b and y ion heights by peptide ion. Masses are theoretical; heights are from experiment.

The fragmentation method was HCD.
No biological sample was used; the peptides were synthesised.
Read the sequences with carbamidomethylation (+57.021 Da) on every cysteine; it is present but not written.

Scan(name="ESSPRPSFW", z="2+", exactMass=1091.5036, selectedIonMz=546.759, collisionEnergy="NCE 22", mz=[876.436, 205.097, 217.082, 888.421, 789.404, 438.722, 304.114, 536.250, 557.268, 352.166, 395.206, 741.353, 654.321, 692.352, 444.714, 963.468], rel_int=[1000, 730, 720, 630, 620, 270, 230, 230, 180, 120, 120, 80, 70, 40, 20, 20], ann=["y7", "y1", "b2", "b8", "y6", "y7²⁺", "b3", "y4", "b5", "y2", "y6²⁺", "b7", "b6", "y5", "b8²⁺", "y8"])

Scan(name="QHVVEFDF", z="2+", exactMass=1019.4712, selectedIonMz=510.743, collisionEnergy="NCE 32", mz=[166.086, 365.193, 266.125, 281.113, 593.304, 464.262, 740.373, 855.400, 297.156], rel_int=[1000, 430, 350, 340, 330, 140, 90, 60, 20], ann=["y1", "b3", "b2", "y2", "b5", "b4", "b6", "b7", "b5²⁺"])

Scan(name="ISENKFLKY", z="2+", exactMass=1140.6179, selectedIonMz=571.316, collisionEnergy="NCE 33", mz=[719.372, 310.176, 1028.541, 514.774, 182.081, 201.123, 832.456, 812.466, 941.509, 572.304, 570.329, 423.260, 698.424, 444.209, 406.737, 471.258, 480.779, 330.166, 960.551], rel_int=[1000, 770, 670, 610, 450, 450, 250, 240, 230, 220, 210, 140, 130, 80, 70, 60, 50, 30, 10], ann=["b6", "y2", "y8", "y8²⁺", "y1", "b2", "b7", "y6", "y7", "b5", "y4", "y3", "y5", "b4", "y6²⁺", "y7²⁺", "b8²⁺", "b3", "b8"])

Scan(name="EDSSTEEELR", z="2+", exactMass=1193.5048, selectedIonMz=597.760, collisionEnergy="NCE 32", mz=[675.331, 776.378, 546.288, 950.443, 863.411, 175.119, 288.203, 417.246, 245.077], rel_int=[1000, 890, 810, 760, 590, 440, 410, 270, 260], ann=["y5", "y6", "y4", "y8", "y7", "y1", "y2", "y3", "b2"])

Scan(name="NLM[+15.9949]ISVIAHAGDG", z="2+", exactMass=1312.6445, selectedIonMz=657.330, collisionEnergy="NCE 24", mz=[826.405, 375.170, 939.489, 1086.525, 640.305, 228.134, 543.766, 527.221, 488.254, 739.373, 456.184, 600.308, 575.286, 619.814, 319.125, 533.789, 562.300, 191.066, 674.354, 248.088, 498.271, 787.438, 858.475, 995.534, 1123.593, 1066.571], rel_int=[1000, 760, 680, 630, 440, 420, 350, 280, 260, 260, 190, 190, 90, 80, 40, 40, 40, 30, 30, 20, 20, 20, 20, 20, 20, 10], ann=["y9", "b3", "y10", "y11", "y7", "b2", "y11²⁺", "y6", "b4", "y8", "y5", "y12²⁺", "b5", "b12²⁺", "y4", "b10²⁺", "b11²⁺", "y2", "b6", "y3", "b9²⁺", "b7", "b8", "b9", "b11", "b10"])

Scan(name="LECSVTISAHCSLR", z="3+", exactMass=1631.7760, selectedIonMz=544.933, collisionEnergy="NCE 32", mz=[830.394, 1044.526, 522.766, 695.832, 243.134, 615.817, 672.325, 943.478, 743.362, 535.266, 572.301, 415.701, 175.119, 472.243, 760.353, 1143.594, 336.666, 375.235, 403.165, 1230.626, 372.185, 288.203], rel_int=[1000, 580, 520, 520, 500, 380, 360, 360, 300, 250, 240, 220, 160, 140, 140, 110, 100, 70, 70, 60, 30, 20], ann=["y7", "y9", "y9²⁺", "y12²⁺", "b2", "y11²⁺", "y5", "y8", "y6", "y4", "y10²⁺", "y7²⁺", "y1", "y8²⁺", "y13²⁺", "y10", "y5²⁺", "y3", "b3", "y11", "y6²⁺", "y2"])

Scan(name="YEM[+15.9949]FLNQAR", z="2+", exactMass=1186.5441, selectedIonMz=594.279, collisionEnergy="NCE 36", mz=[748.410, 601.342, 488.258, 293.113, 175.119, 440.149, 895.445, 374.215, 246.156, 1024.488], rel_int=[1000, 730, 700, 340, 220, 210, 180, 150, 120, 50], ann=["y6", "y5", "y4", "b2", "y1", "b3", "y7", "y3", "y2", "y8"])

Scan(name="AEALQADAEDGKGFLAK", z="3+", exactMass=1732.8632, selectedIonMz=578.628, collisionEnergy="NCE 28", mz=[767.399, 201.087, 675.338, 272.124, 611.309, 731.880, 575.791, 147.113, 1221.611, 518.277, 720.440, 1150.574, 218.150, 835.467, 535.324, 964.510, 385.208, 1035.547, 331.234, 831.920, 360.724, 418.237, 482.759, 513.267, 268.166, 699.331], rel_int=[1000, 950, 780, 740, 740, 500, 270, 200, 200, 180, 170, 170, 150, 140, 110, 110, 80, 70, 60, 60, 50, 50, 50, 40, 30, 30], ann=["y15²⁺", "b2", "y13²⁺", "b3", "y12²⁺", "y14²⁺", "y11²⁺", "y1", "y12", "y10²⁺", "y7", "y11", "y2", "y8", "y5", "y9", "b4", "y10", "y3", "y16²⁺", "y7²⁺", "y8²⁺", "y9²⁺", "b5", "y5²⁺", "b7"])

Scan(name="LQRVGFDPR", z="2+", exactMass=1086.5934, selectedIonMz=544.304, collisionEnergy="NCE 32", mz=[272.172, 816.436, 175.119, 398.251], rel_int=[1000, 810, 60, 10], ann=["y2", "b7", "y1", "b3"])

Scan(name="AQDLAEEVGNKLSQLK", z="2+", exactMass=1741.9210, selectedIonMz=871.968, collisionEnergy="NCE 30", mz=[315.130, 887.531, 1244.684, 1315.722, 986.599, 1115.642, 200.103, 772.420, 475.287, 428.214, 714.906, 147.113, 260.197, 499.251, 588.372, 757.336, 658.364, 856.405, 1543.833, 388.255, 628.294, 716.466, 830.509, 1268.648, 1428.806, 622.846, 836.449], rel_int=[1000, 900, 550, 550, 500, 450, 400, 400, 350, 300, 300, 200, 200, 200, 200, 200, 150, 150, 150, 100, 100, 100, 100, 100, 100, 50, 50], ann=["b3", "y8", "y11", "y12", "y9", "y10", "b2", "y14²⁺", "y4", "b4", "y13²⁺", "y1", "y2", "b5", "y5", "b7", "y12²⁺", "b8", "y14", "y3", "b6", "y6", "y7", "b12", "y13", "y11²⁺", "y15²⁺"])